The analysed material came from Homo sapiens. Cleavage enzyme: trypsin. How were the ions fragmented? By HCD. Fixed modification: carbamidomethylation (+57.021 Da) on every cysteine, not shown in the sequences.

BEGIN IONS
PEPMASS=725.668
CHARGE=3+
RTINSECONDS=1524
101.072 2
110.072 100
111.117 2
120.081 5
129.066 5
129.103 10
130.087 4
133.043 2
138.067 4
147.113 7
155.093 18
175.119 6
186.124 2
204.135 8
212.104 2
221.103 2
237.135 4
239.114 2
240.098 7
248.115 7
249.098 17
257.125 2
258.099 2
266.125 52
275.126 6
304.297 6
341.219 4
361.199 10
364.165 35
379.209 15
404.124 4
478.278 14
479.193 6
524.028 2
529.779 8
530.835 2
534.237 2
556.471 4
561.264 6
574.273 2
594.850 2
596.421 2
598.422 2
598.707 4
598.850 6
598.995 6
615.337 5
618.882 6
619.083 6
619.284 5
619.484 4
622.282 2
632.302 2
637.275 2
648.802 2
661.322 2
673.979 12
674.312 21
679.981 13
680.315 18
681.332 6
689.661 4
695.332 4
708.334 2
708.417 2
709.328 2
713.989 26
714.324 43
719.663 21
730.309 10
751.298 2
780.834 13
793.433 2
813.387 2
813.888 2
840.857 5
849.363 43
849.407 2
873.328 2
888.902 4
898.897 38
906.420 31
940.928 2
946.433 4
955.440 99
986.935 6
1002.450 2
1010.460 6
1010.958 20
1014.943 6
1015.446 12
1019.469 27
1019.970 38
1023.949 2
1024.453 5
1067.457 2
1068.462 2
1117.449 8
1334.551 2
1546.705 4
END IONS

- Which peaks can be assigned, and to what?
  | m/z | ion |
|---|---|
| 147.113 | y1 +K |
| 204.135 | y2 +G |
| 364.165 | y3 +C |
| 479.193 | y4 +D |
| 240.098 | y4^2 |
| 873.328 | y7 +YCA |
| 1117.449 | y9 +PF |
| 637.275 | y10^2 +R |
| 730.309 | y12^2 +GE |
| 780.834 | y13^2 +T |
| 849.363 | y14^2 +H |
| 898.897 | y15^2 +V |
| 955.440 | y16^2 +L |
| 1019.469 | y17^2 +Q |
| 679.981 | y17^3 |
| 266.125 | b2 +HQ |
| 379.209 | b3 +L |
| 478.278 | b4 +V |
| 615.337 | b5 +H |
| 529.779 | b9^2 |
| 813.387 | b13^2 |
| 906.420 | b15^2 +AD |
| 1014.943 | b17^2 +CG |
| 129.103 | y1-H2O |
| 130.087 | y1-NH3 |
| 186.124 | y2-H2O |
| 840.857 | y14-NH3^2 |
| 946.433 | y16-H2O^2 |
| 1010.460 | y17-H2O^2 |
| 1010.958 | y17-NH3^2 |
| 248.115 | b2-H2O |
| 249.098 | b2-NH3 |
| 361.199 | b3-H2O |
| 719.663 | p-H2O^3 |
| 221.103 | internal HT-H2O |
| 237.135 | internal VH |
| 239.114 | internal HT |
| 341.219 | internal QLV |
| 404.124 | internal ADCG |
| 101.072 | Imm-Q |
| 110.072 | Imm-H |
| 120.081 | Imm-F |
| 133.043 | Imm-C(cam) |
| 680.315 | y17^3 isotope |
| 813.888 | b13^2 isotope |
| 1015.446 | b17^2 isotope |
| 1019.970 | y17^2 isotope |

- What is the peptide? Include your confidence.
    HQLVHTGERPFYCADCGK [0.99]